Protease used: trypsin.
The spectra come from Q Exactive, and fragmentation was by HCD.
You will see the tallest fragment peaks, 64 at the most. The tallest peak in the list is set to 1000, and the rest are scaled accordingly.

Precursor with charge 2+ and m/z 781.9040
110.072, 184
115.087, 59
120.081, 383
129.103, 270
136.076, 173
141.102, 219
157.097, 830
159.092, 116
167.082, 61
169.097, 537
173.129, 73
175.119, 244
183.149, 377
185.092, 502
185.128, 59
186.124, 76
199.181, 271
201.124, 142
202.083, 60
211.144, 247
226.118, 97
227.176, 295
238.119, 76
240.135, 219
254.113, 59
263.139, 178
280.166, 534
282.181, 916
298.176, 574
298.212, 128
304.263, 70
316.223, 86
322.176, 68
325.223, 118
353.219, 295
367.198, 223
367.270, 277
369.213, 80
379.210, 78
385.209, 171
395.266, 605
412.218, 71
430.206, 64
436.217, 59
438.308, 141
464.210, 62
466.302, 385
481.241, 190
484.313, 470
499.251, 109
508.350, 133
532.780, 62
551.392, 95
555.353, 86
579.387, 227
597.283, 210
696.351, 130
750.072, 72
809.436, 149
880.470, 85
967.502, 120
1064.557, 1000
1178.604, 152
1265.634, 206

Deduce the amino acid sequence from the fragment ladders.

Precursor: m/z 781.9040; charge: 2+; neutral mass: 1561.793 Da.

y series, read from the C-terminus, starting from water plus a proton (19.018):
y1 175.119: +156.101 = R
y3 379.210: +204.091 = a mass that would fit F + G
y5 597.283: +218.073 = a mass that would fit A + M(+15.99), or M + S
y6 696.351: +99.068 = V
y7 809.436: +113.085 = L/I
y8 880.470: +71.034 = A
y9 967.502: +87.032 = S
y10 1064.557: +97.055 = P
y11 1178.604: +114.047 = N
y12 1265.634: +87.030 = S
From the final y ion to the full peptide (MH+): 297.17 = an unread stretch

The b ladder begins at 1.007 (a proton) and is read from the N-terminus:
b2 185.092: +184.085 = a mass that would fit P + S
b3 298.176: +113.084 = L/I
b4 385.209: +87.033 = S
b5 499.251: +114.042 = N

Together the steps give {184.085}LSNPSALV{218.073}{204.091}R, with each open stretch written as its mass. Read L as L or I.

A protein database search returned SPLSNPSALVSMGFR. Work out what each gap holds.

SP accounts for the 184.085 gap (calc. 184.085).
SM accounts for the 218.073 gap (calc. 218.073).
GF accounts for the 204.091 gap (calc. 204.090).
Whole peptide: calculated 1561.792 Da, measured 1561.793.

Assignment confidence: very strong, 99%
Assignments: 1064.557 y10, 157.097 a2, 298.176 b3, 280.166 b3-H2O, 185.092 b2, 120.081 imm F, 183.149 PL-CO internal, 211.144 PL internal, 175.119 y1, 367.198 b4-H2O, 597.283 y5, 1265.634 y12, 481.241 b5-H2O, 385.209 b4, 1178.604 y11, 809.436 y7, 201.124 LS internal, 696.351 y6, 967.502 y9, 499.251 b5, 880.470 y8, 369.213 PSAL internal, 379.210 y3, 173.129 LS-CO internal, 412.218 PLSN internal, 532.780 y10²⁺, 167.082 b2-H2O, 202.083 SN internal, 185.128 AL internal